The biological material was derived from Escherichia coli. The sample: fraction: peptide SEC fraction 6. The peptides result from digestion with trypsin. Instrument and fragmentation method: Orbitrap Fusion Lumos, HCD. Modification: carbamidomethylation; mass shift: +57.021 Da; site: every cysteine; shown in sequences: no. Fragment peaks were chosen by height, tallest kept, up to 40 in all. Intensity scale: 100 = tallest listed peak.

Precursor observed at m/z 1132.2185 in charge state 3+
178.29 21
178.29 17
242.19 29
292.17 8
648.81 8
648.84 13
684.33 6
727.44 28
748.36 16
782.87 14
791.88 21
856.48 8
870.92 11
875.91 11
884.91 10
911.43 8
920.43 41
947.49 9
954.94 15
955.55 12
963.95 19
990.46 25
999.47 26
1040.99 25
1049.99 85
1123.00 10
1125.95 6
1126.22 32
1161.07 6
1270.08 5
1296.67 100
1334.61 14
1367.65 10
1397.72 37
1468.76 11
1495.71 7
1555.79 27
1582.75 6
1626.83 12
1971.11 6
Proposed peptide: LNAFHAHGVYGEAQSWASATPEDVEPLADALK, 0.90
Modifications: none
Chemical formula: C152H224N40O49
Error: +2.1 ppm
Matched intensity: 89%
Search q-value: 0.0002
Protein's organism: Escherichia coli
Annotated peaks: y7 727.44 | y8 856.48 | y9 955.55 | y12 1296.67 | y12^2 648.84 | y13 1397.72 | y14 1468.76 | y15 1555.79 | y16 1626.83 | b9 947.49 | b12^2 648.81 | b13 1367.65 | b13^2 684.33 | b14 1495.71 | b14^2 748.36 | b15 1582.75 | b15^2 791.88 | b16^2 884.91 | b17^2 920.43 | b18^2 963.95 | b19^2 999.47 | b20^2 1049.99 | b24^2 1270.08 | b25^2 1334.61 | y2-H2O 242.19 | b15-H2O^2 782.87 | b16-H2O^2 875.91 | b17-H2O^2 911.43 | b18-H2O^2 954.94 | b19-H2O^2 990.46 | b20-H2O^2 1040.99 | precursor-H2O^3 1126.22